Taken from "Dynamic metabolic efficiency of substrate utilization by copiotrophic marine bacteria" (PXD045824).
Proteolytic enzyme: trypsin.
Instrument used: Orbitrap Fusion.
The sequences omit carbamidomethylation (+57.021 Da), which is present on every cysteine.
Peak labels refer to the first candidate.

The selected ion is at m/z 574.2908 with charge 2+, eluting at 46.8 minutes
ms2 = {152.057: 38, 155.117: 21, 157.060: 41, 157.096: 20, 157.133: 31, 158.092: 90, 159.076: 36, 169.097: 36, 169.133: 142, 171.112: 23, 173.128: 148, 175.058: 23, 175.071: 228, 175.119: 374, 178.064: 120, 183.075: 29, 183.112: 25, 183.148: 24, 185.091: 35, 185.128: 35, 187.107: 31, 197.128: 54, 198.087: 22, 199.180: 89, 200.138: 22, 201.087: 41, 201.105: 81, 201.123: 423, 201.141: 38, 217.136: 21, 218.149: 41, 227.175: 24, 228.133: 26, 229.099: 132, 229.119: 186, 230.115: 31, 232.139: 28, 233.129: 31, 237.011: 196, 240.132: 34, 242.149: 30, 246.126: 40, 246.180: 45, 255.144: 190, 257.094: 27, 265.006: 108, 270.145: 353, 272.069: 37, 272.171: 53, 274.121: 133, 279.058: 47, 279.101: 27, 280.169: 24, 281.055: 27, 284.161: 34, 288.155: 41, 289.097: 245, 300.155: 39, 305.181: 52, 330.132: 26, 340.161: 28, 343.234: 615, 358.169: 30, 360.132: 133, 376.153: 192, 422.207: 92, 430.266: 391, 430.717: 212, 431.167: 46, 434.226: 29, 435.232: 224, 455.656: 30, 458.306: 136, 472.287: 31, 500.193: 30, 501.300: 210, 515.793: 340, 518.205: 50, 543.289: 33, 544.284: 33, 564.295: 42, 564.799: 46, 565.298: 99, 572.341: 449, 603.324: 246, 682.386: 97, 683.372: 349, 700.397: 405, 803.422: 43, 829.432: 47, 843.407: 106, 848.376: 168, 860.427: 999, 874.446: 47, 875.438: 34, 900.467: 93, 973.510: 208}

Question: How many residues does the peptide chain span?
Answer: It contains 11 residues.

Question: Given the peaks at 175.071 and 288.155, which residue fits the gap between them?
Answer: The difference is 113.084, which corresponds to leucine or isoleucine (L/I), residue mass 113.084.

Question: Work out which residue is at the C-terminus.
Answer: K (lysine).

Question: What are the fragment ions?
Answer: 246.180 -> y2, 343.234 -> y3, 430.266 -> y4, 501.300 -> y5, 572.341 -> y6, 700.397 -> y7, 860.427 -> y8, 430.717 -> y8^2, 973.510 -> y9, 175.071 -> b2, 288.155 -> b3, 242.149 -> y5-H2O^2, 682.386 -> y7-H2O, 683.372 -> y7-NH3, 843.407 -> y8-NH3, 422.207 -> y8-NH3^2, 157.060 -> b2-H2O, 270.145 -> b3-H2O, 157.096 -> int SP-CO, 159.076 -> int AS, 169.133 -> int PV-CO, 173.128 -> int SI-CO, 183.112 -> int SI-H2O, 185.091 -> int SP, 197.128 -> int PV, 201.123 -> int SI, 230.115 -> int AAS, 246.126 -> int IC-CO, 274.121 -> int IC, 284.161 -> int SPV, 289.097 -> int CQ, 358.169 -> int QAAS, 360.132 -> int CQA, 431.167 -> int CQAA

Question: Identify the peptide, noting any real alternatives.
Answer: SSICQAASPVK
Assignment confidence: firm, 99%

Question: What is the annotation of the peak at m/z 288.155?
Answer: That peak, m/z 288.155, is b3: the first 3 residues (SSI), charge 1+.

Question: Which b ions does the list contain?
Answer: b2 and b3.